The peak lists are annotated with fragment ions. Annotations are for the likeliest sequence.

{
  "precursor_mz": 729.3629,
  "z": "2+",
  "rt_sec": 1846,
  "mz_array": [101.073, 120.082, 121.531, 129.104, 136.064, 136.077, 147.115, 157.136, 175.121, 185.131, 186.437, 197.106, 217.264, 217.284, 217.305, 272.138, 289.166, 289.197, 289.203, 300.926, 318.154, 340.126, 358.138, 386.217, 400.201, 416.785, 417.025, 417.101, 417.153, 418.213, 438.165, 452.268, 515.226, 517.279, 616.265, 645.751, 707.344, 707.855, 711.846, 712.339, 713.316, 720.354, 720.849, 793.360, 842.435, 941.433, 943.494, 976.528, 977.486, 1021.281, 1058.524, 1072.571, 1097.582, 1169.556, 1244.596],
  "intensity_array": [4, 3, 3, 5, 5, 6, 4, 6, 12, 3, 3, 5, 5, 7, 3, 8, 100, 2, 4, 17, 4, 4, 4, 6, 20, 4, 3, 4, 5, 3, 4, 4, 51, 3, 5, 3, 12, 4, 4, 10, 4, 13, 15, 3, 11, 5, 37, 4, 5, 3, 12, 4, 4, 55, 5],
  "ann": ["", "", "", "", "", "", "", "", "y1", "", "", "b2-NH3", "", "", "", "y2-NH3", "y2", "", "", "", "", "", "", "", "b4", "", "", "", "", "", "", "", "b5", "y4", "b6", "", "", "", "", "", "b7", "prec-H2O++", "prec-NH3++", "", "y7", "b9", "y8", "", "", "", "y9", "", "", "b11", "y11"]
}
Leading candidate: GRADDTPEVIDNR (secure)
Mods: none; Elemental formula: C58H96N20O24; Theoretical neutral mass: 1456.6906 Da; Mass error: +14.1 ppm; Cleavages seen: 8 of 12; Measured neutral mass: 1456.711 Da

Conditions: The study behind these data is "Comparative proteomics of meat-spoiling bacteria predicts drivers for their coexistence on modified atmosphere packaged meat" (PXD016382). Sample details: material: bacterial cells; medium: meat simulation medium; time: exponential growth phase. Protein digestion was performed with trypsin. These are HCD spectra acquired on Q Exactive HF-X.